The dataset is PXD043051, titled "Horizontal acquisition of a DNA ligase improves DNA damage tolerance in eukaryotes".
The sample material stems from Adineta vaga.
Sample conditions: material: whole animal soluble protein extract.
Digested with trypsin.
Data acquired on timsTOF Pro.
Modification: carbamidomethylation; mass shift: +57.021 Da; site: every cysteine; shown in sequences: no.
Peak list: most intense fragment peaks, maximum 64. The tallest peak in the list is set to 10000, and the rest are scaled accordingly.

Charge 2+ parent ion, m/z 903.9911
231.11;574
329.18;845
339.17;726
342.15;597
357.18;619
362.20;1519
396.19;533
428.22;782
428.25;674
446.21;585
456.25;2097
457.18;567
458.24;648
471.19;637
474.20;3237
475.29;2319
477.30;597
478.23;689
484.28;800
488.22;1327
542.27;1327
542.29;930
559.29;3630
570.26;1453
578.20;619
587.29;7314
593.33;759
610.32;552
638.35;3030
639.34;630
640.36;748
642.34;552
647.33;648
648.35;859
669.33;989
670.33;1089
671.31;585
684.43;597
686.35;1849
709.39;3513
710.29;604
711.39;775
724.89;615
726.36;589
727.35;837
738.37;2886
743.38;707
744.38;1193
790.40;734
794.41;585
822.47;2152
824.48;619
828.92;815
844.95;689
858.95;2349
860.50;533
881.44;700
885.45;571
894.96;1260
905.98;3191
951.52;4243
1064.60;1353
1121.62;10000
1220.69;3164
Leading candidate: MVENLVGIELAYINTK
Certainty: confident, 99%
Modifications: none
Molecular formula: C81H135N19O25S
Error: +4.4 ppm
Explained intensity: 61%
Cleavages seen: 11 of 15
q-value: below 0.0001
Observed mass: 1805.968 Da
Residues the ladder does not order: M1-V2, E3-N4, N14-K16
Interpreted peaks:
- b2, 231.11
- internal-INT, 329.18
- internal-ENL-H2O, 339.17
- b3-H2O, 342.15
- internal-ENL, 357.18
- y3, 362.20
- internal-VENL, 456.25
- b4-NH3, 457.18
- b4, 474.20
- y4, 475.29
- a5, 559.29
- b5-NH3, 570.26
- b5, 587.29
- y5, 638.35
- b6-NH3, 669.33
- b6, 686.35
- y6, 709.39
- b7-NH3, 726.36
- b7, 743.38
- y7, 822.47
- y8, 951.52
- y9, 1064.60
- y10, 1121.62
- y11, 1220.69